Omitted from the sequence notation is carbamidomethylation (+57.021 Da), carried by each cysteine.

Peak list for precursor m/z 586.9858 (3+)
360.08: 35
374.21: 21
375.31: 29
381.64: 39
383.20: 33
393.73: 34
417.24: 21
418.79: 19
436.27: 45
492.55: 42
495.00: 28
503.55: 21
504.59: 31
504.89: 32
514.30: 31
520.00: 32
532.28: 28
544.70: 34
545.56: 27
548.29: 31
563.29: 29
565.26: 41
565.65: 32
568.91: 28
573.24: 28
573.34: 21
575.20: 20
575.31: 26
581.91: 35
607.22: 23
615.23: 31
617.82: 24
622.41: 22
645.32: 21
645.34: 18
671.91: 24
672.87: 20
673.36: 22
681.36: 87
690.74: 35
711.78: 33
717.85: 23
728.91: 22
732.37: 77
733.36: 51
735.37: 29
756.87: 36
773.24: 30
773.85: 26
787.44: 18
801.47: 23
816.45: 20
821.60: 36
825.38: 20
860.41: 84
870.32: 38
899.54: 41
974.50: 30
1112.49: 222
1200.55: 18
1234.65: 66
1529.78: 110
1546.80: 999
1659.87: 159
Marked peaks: y3 417.24; y5 645.34; y6 732.37; y7 860.41; y11++ 681.36; y14 1546.80; y15 1659.87; b8++ 393.73; b9 899.54; b10++ 514.30; y14-NH3 1529.78
Rank 1: VIGGAKPYIQSNNLER (confidence 99%)
Modified residues: none; Theoretical neutral mass: 1757.9424 Da; Intensity explained: 49%; Cleavages seen: 8 of 15; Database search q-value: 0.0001; Source protein: TonB-dependent maltose outer membrane transporter malA (malA, A0A0H3C8W8); Observed mass: 1757.936 Da; Residues whose order the peaks leave open: G3-A5, K6-Y8, L14-R16

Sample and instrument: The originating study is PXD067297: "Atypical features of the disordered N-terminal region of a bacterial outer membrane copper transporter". The sample was taken from Caulobacter vibrioides NA1000. Experimental condition: strain: NA1000; medium: PYE. Proteolysis: trypsin. What were the spectra measured on? timsTOF Pro.